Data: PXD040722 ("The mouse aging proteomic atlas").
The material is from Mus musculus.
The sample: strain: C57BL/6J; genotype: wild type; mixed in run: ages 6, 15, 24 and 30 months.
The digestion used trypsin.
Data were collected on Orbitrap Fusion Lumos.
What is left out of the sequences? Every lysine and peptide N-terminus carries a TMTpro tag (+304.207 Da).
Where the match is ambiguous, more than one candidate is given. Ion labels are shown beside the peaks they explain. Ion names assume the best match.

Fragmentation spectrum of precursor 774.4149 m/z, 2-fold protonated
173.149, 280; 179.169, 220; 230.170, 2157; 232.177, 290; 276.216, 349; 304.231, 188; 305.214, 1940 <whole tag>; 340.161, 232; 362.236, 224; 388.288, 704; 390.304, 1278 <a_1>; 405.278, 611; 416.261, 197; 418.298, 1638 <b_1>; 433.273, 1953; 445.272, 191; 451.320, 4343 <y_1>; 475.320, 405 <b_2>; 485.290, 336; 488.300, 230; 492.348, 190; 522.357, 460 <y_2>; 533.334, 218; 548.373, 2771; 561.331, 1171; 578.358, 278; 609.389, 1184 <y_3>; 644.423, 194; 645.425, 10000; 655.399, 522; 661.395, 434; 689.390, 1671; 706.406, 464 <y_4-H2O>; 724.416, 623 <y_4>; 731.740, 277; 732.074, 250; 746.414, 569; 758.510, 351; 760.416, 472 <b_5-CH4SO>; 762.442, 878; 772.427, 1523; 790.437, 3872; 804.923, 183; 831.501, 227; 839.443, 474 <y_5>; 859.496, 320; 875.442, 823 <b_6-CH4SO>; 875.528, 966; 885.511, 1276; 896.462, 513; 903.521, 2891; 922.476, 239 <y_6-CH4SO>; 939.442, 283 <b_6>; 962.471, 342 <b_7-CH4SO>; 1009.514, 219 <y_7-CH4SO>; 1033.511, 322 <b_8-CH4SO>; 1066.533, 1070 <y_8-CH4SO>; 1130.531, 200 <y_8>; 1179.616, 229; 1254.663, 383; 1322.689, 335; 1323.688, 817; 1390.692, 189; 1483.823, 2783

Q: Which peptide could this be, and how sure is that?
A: IGSM(ox)DDSAK
Match confidence: secure, 99%

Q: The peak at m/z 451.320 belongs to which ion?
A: That peak, m/z 451.320, is y_1: the last residue (K), charge 1+.

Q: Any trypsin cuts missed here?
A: There are none.

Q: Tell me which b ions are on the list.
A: b1, b2 and b6.

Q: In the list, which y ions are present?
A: y1, y2, y3, y4, y5 and y8.